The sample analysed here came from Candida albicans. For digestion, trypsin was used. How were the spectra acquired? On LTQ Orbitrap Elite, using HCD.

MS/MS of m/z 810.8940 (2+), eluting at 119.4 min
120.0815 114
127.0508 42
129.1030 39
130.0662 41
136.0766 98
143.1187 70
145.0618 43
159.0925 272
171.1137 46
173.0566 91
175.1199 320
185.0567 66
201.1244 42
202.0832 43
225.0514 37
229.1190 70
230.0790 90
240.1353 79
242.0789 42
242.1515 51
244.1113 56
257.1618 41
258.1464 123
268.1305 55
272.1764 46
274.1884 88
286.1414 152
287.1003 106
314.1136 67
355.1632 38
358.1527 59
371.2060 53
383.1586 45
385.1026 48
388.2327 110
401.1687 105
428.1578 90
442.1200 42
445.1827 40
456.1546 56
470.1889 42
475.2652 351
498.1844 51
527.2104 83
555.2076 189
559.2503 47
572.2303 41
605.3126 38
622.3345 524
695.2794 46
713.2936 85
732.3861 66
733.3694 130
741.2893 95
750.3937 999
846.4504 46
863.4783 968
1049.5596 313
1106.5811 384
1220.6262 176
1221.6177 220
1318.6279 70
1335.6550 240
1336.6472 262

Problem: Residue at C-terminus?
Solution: Arginine, written R.

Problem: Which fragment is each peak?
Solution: 175.12 = y1 +R | 274.19 = y2 +V | 388.23 = y3 +N | 475.27 = y4 +S | 622.33 = y5 +F | 750.39 = y6 +Q | 863.48 = y7 +I | 1049.56 = y8 +W | 1106.58 = y9 +G | 1220.63 = y10 +N | 1335.66 = y11 +D | 173.06 = b2 +DG | 286.14 = b3 +I | 401.17 = b4 +D | 572.23 = b6 +NG | 257.16 = y2-NH3 | 371.21 = y3-NH3 | 605.31 = y5-NH3 | 732.39 = y6-H2O | 733.37 = y6-NH3 | 846.45 = y7-NH3 | 1318.63 = y11-NH3 | 268.13 = b3-H2O | 383.16 = b4-H2O | 498.18 = b5-NH3 | 555.21 = b6-NH3 | 741.29 = b7-NH3 | 145.06 = a2 | 258.15 = a3 | 143.12 = internal-GI-CO | 171.11 = internal-GI | 201.12 = internal-ID-CO | 202.08 = internal-SN | 229.12 = internal-ID | 230.08 = internal-DN | 242.15 = internal-IQ | 244.11 = internal-GW | 287.10 = internal-DNG | 358.15 = internal-NGW | 120.08 = F immonium | 159.09 = W immonium | 1336.65 = y11+i

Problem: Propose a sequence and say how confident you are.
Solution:
1) DGIDNGWIQFSNVR (99%)

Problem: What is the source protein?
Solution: Acyl-coenzyme A oxidase (POX1-3, Q5AJD9), residues 251 to 264; the same sequence is also encoded elsewhere (other genes: 1).

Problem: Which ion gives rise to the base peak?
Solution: The m/z 750.3937 peak is y6, meaning the last 6 residues (QFSNVR), charge 1+.

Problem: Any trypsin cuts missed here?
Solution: Count: 0.

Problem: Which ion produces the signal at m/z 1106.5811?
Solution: Identity of m/z 1106.5811: y9 - the last 9 residues (GWIQFSNVR), charge 1+.